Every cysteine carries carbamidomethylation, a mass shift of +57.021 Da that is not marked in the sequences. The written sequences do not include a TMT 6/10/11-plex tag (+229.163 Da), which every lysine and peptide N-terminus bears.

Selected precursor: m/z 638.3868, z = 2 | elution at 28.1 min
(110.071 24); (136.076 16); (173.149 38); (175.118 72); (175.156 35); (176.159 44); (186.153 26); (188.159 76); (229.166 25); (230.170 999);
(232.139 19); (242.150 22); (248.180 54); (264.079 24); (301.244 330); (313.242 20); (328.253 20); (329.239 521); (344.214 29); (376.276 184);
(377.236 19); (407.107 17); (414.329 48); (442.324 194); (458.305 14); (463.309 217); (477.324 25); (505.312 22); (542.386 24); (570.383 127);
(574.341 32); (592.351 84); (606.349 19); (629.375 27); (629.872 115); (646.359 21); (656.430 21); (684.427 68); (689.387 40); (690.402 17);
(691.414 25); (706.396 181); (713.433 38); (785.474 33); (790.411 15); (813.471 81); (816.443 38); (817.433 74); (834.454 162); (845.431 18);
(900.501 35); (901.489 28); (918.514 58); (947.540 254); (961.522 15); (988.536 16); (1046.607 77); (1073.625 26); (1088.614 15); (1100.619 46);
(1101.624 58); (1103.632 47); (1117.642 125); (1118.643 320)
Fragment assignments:
  230.170 intact tag
  242.150 internal-IQ
  301.244 a1
  329.239 b1
  376.276 y1
  414.329 a2
  442.324 b2
  463.309 y2
  542.386 a3
  570.383 b3
  574.341 y3-H2O
  592.351 y3
  629.872 prec-NH3++
  656.430 a4
  684.427 b4
  706.396 y4
  785.474 a5
  813.471 b5
  816.443 y5-H2O
  817.433 y5-NH3
  834.454 y5
  900.501 b6
  947.540 y6
Putative IDs:
#1 VIQNESK - 99%
PTMs: only the fixed ones; Theoretical neutral mass: 1274.7600 Da; Bonds covered: 6 of 6; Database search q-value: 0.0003; Source protein: Centrosomal protein of 170 kDa (Cep170, Q6A065); Residues: 794-800; Protein's organism: Mus musculus

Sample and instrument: Organisms in this study: Homo sapiens and Mus musculus. The study identifies ubiquitination substrates of the E3 ligase TRIM2 with ubiquitin-specific proximity labelling and TMT proteomics in transfected HEK293-T cells, maps TMEM106B ubiquitination sites and interactors, and profiles the full proteome of wild type versus TRIM2/TRIM3 double knockout mouse stem cell-derived neurons. Recorded for this sample: method: TMT isobaric labelling, high pH reversed-phase fractionation, nanoLC-MS/MS DDA; fraction: fraction 11. Digestion protease: trypsin. MS/MS fragmentation: HCD.